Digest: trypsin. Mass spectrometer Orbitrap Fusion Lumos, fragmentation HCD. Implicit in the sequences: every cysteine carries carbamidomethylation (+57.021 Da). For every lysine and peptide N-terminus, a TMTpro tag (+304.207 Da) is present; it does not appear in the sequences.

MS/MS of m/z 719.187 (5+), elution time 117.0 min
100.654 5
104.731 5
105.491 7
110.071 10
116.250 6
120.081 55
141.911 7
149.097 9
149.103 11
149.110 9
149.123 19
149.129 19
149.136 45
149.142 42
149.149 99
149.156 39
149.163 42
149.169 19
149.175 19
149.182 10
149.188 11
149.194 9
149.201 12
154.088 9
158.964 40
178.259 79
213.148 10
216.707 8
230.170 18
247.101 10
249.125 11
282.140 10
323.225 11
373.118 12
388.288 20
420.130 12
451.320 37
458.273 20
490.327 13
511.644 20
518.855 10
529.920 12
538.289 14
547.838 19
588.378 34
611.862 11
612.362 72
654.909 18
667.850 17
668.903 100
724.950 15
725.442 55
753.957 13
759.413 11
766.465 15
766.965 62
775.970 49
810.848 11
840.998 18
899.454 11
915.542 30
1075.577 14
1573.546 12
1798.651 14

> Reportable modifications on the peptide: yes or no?
No modifications to list.

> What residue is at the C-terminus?
That is lysine (K).

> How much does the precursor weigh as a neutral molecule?
Take the m/z, subtract 1.00728, multiply what remains by 5, and you get 3590.899 Da.

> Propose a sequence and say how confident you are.
KIEDELITFVCETASATCPMVHK
Match probability: 99%

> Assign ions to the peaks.
imm(H) at 110.07, imm(F) at 120.08, internal TF at 249.13, y1 at 451.32, y5 2+ at 458.27, b3 2+ at 490.33, y6 2+ at 538.29, b4 2+ at 547.84, y2 at 588.38, b5 2+ at 612.36, y9 2+ at 667.85, b6 2+ at 668.90, b7 2+ at 725.44, b8-H2O 2+ at 766.97, b8 2+ at 775.97, b9-NH3 2+ at 841.00, y5 at 915.54, y6 at 1075.58

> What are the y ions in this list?
y1, y2, y5, y6 and y9.

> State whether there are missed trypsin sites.
1, namely after K1.

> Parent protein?
Collagen alpha-1(XIV) chain (Col14a1, Q80X19), residues 1201 to 1223.

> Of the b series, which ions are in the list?
b3, b4, b5, b6, b7 and b8.